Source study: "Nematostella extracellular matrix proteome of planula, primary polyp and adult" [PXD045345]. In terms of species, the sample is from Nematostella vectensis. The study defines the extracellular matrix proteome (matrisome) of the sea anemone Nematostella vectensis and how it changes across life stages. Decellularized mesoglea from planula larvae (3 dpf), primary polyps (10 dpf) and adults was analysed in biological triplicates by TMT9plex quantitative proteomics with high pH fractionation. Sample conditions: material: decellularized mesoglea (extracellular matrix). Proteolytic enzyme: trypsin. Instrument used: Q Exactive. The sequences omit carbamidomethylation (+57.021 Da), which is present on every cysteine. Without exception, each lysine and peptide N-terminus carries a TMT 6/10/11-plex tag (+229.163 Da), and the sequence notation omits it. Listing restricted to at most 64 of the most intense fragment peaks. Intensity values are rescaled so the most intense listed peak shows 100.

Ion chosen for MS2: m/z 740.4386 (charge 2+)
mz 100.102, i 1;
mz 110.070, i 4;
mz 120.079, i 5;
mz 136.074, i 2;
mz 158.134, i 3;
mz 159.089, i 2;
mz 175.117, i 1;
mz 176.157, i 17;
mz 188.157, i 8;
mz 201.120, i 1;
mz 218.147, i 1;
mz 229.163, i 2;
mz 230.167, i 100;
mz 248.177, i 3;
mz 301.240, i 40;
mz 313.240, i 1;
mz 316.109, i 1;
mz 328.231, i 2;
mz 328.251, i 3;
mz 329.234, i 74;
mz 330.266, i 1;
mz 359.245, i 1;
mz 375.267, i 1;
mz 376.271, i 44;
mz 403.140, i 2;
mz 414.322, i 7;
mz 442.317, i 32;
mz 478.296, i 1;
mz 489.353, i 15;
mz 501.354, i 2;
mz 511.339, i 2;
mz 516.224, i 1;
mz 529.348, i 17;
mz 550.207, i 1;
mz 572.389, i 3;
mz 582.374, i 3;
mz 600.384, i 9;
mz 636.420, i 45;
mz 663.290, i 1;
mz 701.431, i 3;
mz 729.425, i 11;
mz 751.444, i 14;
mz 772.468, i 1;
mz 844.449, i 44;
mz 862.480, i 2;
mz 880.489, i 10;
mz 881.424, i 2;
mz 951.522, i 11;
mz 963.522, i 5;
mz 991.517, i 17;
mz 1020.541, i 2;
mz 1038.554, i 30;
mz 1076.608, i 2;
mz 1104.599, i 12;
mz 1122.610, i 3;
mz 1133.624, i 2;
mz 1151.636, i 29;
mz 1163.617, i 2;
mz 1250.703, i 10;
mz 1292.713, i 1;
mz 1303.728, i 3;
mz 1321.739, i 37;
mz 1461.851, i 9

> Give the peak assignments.
230.167 = intact tag, 329.234 = b1+, 636.420 = y3+, 844.449 = b6+, 376.271 = y1+, 301.240 = a1+, 442.317 = b2+, 1038.554 = y7+, 1151.636 = y8+, 991.517 = b7+, 529.348 = b3+, 489.353 = y2+, 751.444 = y4+, 1104.599 = b8+, 729.425 = b5+, 951.522 = y6+, 880.489 = y5+, 600.384 = b4+, 414.322 = a2+, 120.079 = imm. F, 963.522 = a7+, 582.374 = b4-H2O+, 572.389 = a4+, 701.431 = a5+, 1020.541 = y7-H2O+, 511.339 = b3-H2O+, 1133.624 = y8-H2O+, 403.140 = internal-SAED, 1076.608 = a8+, 501.354 = a3+, 862.480 = y5-H2O+, 359.245 = y1-NH3+, 201.120 = internal-IS, 316.109 = internal-AED

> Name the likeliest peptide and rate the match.
VISAEDFLK
How sure: 0.99
Other contenders: nothing close

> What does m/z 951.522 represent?
You are looking at y6+ at m/z 951.522, which corresponds to the last 6 residues (AEDFLK), charge 1+.

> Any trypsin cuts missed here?
The peptide contains none.

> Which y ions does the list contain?
y1, y2, y3, y4, y5, y6, y7 and y8.

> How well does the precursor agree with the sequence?
The theoretical m/z is 740.4448, which gives an error of -8.4 ppm.